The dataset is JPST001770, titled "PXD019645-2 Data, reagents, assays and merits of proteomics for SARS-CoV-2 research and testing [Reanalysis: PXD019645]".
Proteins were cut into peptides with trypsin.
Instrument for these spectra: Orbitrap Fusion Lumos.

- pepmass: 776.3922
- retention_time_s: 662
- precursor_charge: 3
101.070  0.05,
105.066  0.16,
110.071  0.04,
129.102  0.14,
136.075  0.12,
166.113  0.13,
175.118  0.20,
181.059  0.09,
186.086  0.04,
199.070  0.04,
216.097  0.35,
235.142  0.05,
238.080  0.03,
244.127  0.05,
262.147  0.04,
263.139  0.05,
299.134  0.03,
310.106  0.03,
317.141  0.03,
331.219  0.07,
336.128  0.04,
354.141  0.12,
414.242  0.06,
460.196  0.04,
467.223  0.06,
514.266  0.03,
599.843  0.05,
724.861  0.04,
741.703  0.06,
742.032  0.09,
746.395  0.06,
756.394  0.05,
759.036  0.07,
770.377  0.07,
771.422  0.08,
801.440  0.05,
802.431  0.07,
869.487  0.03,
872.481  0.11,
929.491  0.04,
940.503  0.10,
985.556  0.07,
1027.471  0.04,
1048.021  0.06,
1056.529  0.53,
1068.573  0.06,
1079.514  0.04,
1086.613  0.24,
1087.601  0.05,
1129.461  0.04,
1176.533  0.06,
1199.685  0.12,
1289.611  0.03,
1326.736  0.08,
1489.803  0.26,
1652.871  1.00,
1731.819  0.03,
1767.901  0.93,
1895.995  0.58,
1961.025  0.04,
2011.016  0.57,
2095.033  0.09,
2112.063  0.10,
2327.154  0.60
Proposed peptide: SQTDKDYYQLQAILEAERR (99%)
Modified residues: none; Theoretical neutral mass: 2326.1553 Da; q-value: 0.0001; Order not shown by the fragments: S1-Q2, L10-E17
Annotated peaks: 101.070: imm(Q), 136.075: imm(Y), 166.113: y2^2+, 175.118: y1, 199.070: b2-17, 216.097: b2, 244.127: internal DK, 299.134: b3-18, 317.141: b3, 331.219: y2, 514.266: y4-17, 599.843: y10^2+, 756.394: y6-17, 770.377: precursor-18^3+, 869.487: y7-17, 1048.021: y17-17^2+, 1056.529: y17^2+, 1068.573: y9-17, 1129.461: b9, 1326.736: y11, 1489.803: y12, 1652.871: y13, 1767.901: y14, 1895.995: y15, 2011.016: y16, 2095.033: y17-17, 2112.063: y17, 2327.154: precursor